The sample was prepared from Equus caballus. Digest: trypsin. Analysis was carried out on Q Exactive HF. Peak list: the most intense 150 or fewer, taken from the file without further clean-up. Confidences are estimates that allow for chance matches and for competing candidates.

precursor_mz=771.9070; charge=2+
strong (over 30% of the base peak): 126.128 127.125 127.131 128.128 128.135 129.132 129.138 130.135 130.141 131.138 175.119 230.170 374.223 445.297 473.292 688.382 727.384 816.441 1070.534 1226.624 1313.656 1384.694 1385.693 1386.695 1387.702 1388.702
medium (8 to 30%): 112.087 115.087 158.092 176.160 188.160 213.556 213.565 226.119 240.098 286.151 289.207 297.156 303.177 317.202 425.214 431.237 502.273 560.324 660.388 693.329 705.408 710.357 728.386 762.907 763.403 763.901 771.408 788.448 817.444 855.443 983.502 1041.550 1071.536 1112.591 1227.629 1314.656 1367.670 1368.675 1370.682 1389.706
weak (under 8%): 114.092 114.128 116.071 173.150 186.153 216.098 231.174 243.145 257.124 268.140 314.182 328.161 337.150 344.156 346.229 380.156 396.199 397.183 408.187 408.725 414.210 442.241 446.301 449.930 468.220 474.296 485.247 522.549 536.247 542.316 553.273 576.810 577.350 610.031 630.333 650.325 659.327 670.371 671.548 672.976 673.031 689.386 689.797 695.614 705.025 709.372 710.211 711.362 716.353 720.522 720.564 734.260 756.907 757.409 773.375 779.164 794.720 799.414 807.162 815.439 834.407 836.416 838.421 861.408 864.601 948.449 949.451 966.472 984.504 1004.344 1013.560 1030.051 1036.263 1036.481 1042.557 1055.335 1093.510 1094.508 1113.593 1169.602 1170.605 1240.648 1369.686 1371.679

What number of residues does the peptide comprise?
The peptide has 12 residues.

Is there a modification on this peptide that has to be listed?
Yes. Modification(s): a TMT 6/10/11-plex tag on the N-terminus.

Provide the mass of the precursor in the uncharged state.
Taking the proton mass 1.00728 off the m/z and then multiplying by 2 gives 1541.799 Da.

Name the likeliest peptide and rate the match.
[TMT6plex]-SGVSQQPQAQQR
Estimated confidence: firm

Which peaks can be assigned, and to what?
m/z 112.087: immonium R-NH3
m/z 126.128: tag reporter
m/z 127.125: tag reporter
m/z 127.131: tag reporter
m/z 128.128: tag reporter
m/z 128.135: tag reporter
m/z 129.132: tag reporter
m/z 129.138: tag reporter
m/z 130.135: tag reporter
m/z 130.141: tag reporter
m/z 131.138: tag reporter
m/z 158.092: y1-NH3
m/z 175.119: y1
m/z 216.098: internal-SQ
m/z 226.119: internal-QP
m/z 230.170: whole tag
m/z 231.174: whole tag+i
m/z 257.124: internal-QQ
m/z 286.151: y2-NH3
m/z 289.207: a1
m/z 297.156: internal-PQA
m/z 303.177: y2
m/z 317.202: b1
m/z 328.161: internal-QAQ
m/z 344.156: internal-SQQ
m/z 346.229: a2
m/z 374.223: b2
m/z 414.210: y3-NH3
m/z 425.214: internal-QPQA
m/z 431.237: y3
m/z 445.297: a3
m/z 446.301: a3+i
m/z 473.292: b3
m/z 474.296: b3+i
m/z 485.247: y4-NH3
m/z 502.273: y4
m/z 542.316: b4-H2O
m/z 553.273: internal-PQAQQ
m/z 560.324: b4
m/z 630.333: y5
m/z 660.388: a5
m/z 670.371: b5-H2O
m/z 688.382: b5
m/z 689.386: b5+i
m/z 710.357: y6-NH3
m/z 711.362: y6-NH3+i
m/z 727.384: y6
m/z 728.386: y6+i
m/z 762.907: parent-H2O²⁺
m/z 763.403: parent-NH3²⁺
m/z 763.901: parent-NH3²⁺+i
m/z 788.448: a6
m/z 799.414: b6-NH3
m/z 816.441: b6
m/z 817.444: b6+i
m/z 838.421: y7-NH3
m/z 855.443: y7
m/z 966.472: y8-NH3
m/z 983.502: y8
m/z 984.504: y8+i
m/z 1013.560: a8
m/z 1041.550: b8
m/z 1042.557: b8+i
m/z 1070.534: y9
m/z 1071.536: y9+i
m/z 1112.591: b9
m/z 1113.593: b9+i
m/z 1169.602: y10
m/z 1170.605: y10+i
m/z 1226.624: y11
m/z 1227.629: y11+i
m/z 1240.648: b10

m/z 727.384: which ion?
The annotation at m/z 727.384 is y6, which stands for the last 6 residues (PQAQQR), charge 1+.

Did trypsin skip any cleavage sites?
None present.

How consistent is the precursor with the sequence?
The computed m/z is 771.9129; the error is therefore -7.7 ppm.